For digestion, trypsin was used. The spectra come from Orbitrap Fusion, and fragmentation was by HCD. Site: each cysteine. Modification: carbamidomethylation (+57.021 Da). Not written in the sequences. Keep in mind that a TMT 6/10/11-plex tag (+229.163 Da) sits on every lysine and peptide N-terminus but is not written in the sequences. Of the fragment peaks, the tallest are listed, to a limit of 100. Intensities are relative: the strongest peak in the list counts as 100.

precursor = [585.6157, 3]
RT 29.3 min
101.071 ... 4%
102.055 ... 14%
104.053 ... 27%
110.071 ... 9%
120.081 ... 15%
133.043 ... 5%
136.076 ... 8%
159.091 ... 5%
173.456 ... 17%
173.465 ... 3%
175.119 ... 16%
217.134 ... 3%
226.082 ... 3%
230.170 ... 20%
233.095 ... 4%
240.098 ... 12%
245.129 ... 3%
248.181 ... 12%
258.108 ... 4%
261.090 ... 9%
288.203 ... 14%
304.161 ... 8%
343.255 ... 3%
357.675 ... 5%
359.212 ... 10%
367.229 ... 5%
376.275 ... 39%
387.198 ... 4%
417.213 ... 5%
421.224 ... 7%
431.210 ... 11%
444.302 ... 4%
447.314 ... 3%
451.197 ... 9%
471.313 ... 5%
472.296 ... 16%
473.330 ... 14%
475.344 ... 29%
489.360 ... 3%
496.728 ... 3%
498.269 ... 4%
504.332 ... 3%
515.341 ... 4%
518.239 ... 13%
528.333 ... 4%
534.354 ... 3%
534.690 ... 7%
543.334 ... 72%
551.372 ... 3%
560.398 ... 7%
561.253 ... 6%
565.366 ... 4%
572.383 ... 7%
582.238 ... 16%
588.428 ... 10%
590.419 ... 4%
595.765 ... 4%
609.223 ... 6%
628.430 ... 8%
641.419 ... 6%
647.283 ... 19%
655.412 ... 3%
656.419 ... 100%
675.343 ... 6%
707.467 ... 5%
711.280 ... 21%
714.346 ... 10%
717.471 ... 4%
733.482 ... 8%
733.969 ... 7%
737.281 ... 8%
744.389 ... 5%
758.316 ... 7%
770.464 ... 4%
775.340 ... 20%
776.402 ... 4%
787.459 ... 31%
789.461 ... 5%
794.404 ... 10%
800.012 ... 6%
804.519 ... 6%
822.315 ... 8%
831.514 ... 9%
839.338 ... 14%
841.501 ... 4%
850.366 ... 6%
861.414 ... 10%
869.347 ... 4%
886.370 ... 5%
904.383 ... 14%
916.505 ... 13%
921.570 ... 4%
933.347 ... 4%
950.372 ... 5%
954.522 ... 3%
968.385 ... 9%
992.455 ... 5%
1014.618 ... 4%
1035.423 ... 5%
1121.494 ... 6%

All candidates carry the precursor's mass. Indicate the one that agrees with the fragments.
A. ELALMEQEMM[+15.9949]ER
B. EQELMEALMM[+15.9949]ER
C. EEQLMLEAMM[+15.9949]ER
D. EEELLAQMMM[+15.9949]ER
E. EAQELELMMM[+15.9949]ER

Answer: A
Matched fragment ions of the b and y series: 13 for A, 5 for B, 5 for C, 5 for D and 5 for E.

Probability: 0.95
Fragment ions: 656.419 -> b4 | 543.334 -> b3 | 787.459 -> b5 | 104.053 -> imm. M | 711.280 -> y5 | 230.170 -> intact tag | 775.340 -> y6-CH4SO | 647.283 -> y5-CH4SO | 472.296 -> b2 | 582.238 -> y4 | 175.119 -> y1 | 102.055 -> imm. E | 904.383 -> y7-CH4SO | 839.338 -> y6 | 916.505 -> b6 | 518.239 -> y4-CH4SO | 359.212 -> b1 | 968.385 -> y7 | 451.197 -> y3 | 822.315 -> y6-NH3 | 304.161 -> y2 | 950.372 -> y7-H2O | 1035.423 -> y8-CH4SO | 101.071 -> imm. Q | 387.198 -> y3-CH4SO | 515.341 -> a3 | 444.302 -> a2